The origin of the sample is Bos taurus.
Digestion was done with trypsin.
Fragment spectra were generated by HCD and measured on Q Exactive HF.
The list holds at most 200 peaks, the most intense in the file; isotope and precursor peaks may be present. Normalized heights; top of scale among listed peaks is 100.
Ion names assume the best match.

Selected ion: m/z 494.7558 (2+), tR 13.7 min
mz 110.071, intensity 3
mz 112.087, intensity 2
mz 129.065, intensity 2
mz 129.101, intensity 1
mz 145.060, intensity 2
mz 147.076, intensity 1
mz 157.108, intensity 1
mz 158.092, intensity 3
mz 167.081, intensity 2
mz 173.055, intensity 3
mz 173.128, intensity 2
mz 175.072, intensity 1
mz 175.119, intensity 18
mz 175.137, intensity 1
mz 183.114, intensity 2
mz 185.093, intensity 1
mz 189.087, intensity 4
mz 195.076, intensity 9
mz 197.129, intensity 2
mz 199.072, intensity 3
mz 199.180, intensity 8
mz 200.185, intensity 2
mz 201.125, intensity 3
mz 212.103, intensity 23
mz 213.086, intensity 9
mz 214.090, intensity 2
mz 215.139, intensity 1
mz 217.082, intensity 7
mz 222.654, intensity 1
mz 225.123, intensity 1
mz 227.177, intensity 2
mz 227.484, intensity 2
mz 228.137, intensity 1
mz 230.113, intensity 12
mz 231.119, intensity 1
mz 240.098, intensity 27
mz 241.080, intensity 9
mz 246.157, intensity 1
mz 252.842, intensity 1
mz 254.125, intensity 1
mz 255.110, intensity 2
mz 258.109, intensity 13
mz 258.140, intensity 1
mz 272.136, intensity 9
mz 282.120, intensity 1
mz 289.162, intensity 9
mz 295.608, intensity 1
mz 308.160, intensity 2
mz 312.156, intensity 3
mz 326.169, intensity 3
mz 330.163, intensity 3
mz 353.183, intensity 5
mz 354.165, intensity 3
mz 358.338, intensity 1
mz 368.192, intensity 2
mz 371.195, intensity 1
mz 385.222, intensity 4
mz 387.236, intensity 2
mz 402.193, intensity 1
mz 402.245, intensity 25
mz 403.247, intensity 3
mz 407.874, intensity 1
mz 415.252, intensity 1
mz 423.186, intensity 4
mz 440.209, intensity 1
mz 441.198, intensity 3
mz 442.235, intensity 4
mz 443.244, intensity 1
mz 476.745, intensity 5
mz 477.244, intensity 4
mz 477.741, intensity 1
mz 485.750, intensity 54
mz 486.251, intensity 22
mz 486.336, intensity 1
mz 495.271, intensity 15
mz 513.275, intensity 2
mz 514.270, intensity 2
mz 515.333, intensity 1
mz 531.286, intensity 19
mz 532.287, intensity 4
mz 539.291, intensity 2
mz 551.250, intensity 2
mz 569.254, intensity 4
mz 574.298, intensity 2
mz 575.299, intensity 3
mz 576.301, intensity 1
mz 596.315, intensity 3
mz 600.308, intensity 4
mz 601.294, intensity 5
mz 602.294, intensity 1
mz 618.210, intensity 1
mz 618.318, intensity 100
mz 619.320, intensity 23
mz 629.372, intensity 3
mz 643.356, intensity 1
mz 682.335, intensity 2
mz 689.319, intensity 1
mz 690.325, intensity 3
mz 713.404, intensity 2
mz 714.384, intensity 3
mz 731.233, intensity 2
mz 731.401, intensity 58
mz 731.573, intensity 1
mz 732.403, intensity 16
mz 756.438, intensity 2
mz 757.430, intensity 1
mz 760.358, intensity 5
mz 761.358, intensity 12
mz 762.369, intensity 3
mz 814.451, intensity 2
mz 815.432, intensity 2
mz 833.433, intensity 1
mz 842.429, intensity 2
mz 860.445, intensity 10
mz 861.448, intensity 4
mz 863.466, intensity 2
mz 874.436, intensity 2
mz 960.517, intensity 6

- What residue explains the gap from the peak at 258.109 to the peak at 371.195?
  For a gap of 113.086, the match is leucine or isoleucine (L/I), with residue mass 113.084.

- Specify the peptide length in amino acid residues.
  Peptide length = 8 residues.

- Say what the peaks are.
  [(175.119, "y1 +R"), (289.162, "y2 +N"), (402.245, "y3 +I"), (531.286, "y4 +E"), (618.318, "y5 +S"), (731.401, "y6 +I"), (860.445, "y7 +E"), (258.109, "b2 +QE"), (371.195, "b3 +I"), (157.108, "y1-H2O"), (158.092, "y1-NH3"), (272.136, "y2-NH3"), (385.222, "y3-NH3"), (513.275, "y4-H2O"), (514.270, "y4-NH3"), (600.308, "y5-H2O"), (601.294, "y5-NH3"), (713.404, "y6-H2O"), (714.384, "y6-NH3"), (842.429, "y7-H2O"), (240.098, "b2-H2O"), (241.080, "b2-NH3"), (353.183, "b3-H2O"), (354.165, "b3-NH3"), (440.209, "b4-H2O"), (441.198, "b4-NH3"), (569.254, "b5-H2O"), (682.335, "b6-H2O"), (230.113, "a2"), (485.750, "precursor-H2O^2"), (173.128, "int IS-CO"), (183.114, "int IS-H2O"), (189.087, "int SE-CO"), (199.072, "int SE-H2O"), (201.125, "int IS"), (217.082, "int SE"), (312.156, "int EIS-H2O"), (330.163, "int EIS"), (112.087, "imm(R-NH3)"), (403.247, "y3 M+1"), (486.251, "precursor-H2O^2 M+1"), (532.287, "y4 M+1"), (602.294, "y5-NH3 M+1"), (619.320, "y5 M+1"), (732.403, "y6 M+1"), (861.448, "y7 M+1")]

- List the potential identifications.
  - QEISEINR, confident, 99%

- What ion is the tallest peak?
  The ion y5 gives the peak at m/z 618.318; it corresponds to the last 5 residues (SEINR), charge 1+.

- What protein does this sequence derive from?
  Keratin 6A (KRT6B, A0AAF6ZD56), residues 400 to 407 (shared; other genes: 2).